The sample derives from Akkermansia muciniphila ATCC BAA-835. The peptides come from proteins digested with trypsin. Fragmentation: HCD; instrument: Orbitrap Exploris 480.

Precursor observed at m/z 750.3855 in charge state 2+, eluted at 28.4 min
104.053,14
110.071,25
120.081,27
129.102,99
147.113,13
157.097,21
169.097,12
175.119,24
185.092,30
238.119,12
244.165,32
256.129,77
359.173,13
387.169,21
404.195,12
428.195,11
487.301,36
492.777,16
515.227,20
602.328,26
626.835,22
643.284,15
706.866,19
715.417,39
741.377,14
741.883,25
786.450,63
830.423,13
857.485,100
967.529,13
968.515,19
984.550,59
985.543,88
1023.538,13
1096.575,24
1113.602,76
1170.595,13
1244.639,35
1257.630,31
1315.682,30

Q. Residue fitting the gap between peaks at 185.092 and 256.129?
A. Peak-to-peak difference 71.037; matches alanine (A), residue mass 71.037.

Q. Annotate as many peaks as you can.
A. y1 = 175.12 | y5 = 487.30 | y6 = 602.33 | y7 = 715.42 | y8 = 786.45 | y9 = 857.49 | y10 = 985.54 | y11 = 1113.60 | y12 = 1244.64 | y13 = 1315.68 | y14++ = 706.87 | b2 = 185.09 | b3 = 256.13 | b4 = 387.17 | b5 = 515.23 | b6 = 643.28 | y10-H2O = 967.53 | y10-NH3 = 968.52 | y11-NH3 = 1096.58 | b3-H2O = 238.12 | a2 = 157.10 | a4 = 359.17 | p-H2O++ = 741.38 | p-NH3++ = 741.88 | int PA = 169.10 | int PAMQ = 428.20 | imm. M = 104.05

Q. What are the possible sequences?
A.
#1 SPAMQQAALDAAGIR, 0.99

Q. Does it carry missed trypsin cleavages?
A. Zero.